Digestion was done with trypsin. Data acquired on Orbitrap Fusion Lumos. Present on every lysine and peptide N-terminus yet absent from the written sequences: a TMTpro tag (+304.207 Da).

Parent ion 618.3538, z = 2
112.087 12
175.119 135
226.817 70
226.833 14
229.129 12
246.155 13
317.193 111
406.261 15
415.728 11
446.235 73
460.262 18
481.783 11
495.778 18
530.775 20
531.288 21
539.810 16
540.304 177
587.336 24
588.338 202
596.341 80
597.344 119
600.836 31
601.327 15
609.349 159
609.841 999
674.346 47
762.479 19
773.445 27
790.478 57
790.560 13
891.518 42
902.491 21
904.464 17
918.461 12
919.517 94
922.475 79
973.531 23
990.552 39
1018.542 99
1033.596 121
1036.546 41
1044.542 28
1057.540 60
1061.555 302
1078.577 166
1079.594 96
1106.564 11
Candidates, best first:
1) TRVEQ(deam)AAR [secure]
Mods: deamidation on Q5
Calculated monoisotopic mass: 1234.6954 Da
Mass error: -1.9 ppm
Intensity explained: 51%
Cleavages seen: 6 of 7
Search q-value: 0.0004
Labelled peaks: imm R-NH3 112.087 | y1 175.119 | y2-NH3 229.129 | y2 246.155 | y3 317.193 | b1 406.261 | y7++ 415.728 | y4 446.235 | b5++ 460.262 | b6++ 495.778 | p-H2O++ 609.349 | p-NH3++ 609.841 | y6 674.346 | a4 762.479 | b4-NH3 773.445 | b4 790.478 | a5 891.518 | b5-NH3 902.491 | b5 919.517 | b6-NH3 973.531 | b6 990.552